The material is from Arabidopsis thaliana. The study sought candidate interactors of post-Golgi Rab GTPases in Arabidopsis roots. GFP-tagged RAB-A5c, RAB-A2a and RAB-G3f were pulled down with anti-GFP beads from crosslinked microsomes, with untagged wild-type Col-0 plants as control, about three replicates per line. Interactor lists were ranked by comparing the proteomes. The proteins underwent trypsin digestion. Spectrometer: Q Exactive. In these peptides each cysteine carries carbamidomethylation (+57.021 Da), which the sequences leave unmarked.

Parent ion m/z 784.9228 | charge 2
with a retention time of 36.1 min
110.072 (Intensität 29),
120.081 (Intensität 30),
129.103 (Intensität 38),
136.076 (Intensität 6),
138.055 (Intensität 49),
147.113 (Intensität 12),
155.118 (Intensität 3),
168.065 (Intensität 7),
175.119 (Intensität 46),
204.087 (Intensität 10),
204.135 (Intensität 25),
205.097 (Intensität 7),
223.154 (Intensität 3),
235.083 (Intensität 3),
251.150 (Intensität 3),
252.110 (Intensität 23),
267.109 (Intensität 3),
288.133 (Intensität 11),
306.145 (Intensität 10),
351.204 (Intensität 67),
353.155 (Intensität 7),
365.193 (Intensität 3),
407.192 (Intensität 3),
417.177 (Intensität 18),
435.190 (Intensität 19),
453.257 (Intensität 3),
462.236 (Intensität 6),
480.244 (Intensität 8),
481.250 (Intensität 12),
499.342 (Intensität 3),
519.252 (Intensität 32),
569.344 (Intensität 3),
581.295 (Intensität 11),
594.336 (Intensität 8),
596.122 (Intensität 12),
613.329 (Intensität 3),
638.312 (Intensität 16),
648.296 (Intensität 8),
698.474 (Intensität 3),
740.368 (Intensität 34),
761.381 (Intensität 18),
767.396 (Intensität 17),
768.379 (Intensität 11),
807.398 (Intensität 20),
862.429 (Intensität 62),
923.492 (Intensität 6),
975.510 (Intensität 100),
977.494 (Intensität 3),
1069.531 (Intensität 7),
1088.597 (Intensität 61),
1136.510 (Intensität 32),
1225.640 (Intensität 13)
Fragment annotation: y_1 175.12 | y_4 462.24 | y_5 519.25 | y_6 648.30 | y_7 761.38 | y_8 862.43 | y_9 975.51 | y_10 1088.60 | y_11²⁺ 613.33 | b_4 481.25 | b_5 594.34 | a_4 453.26 | HL-CO internal 223.15 | HL internal 251.15 | NH internal 252.11 | TNH internal 353.16 | NHL internal 365.19 | Imm-H 110.07
Leading candidate: KTNHLLTLEGASER
Conf.: 99%
Alternatives: none
Calculated mass: 1567.8318 Da
Precursor error: -0.5 ppm
Share of listed intensity explained: 45%
Organism: Arabidopsis thaliana
Precursor neutral mass: 1567.831 Da
Residues whose order the peaks leave open: K1-N3, A11-E13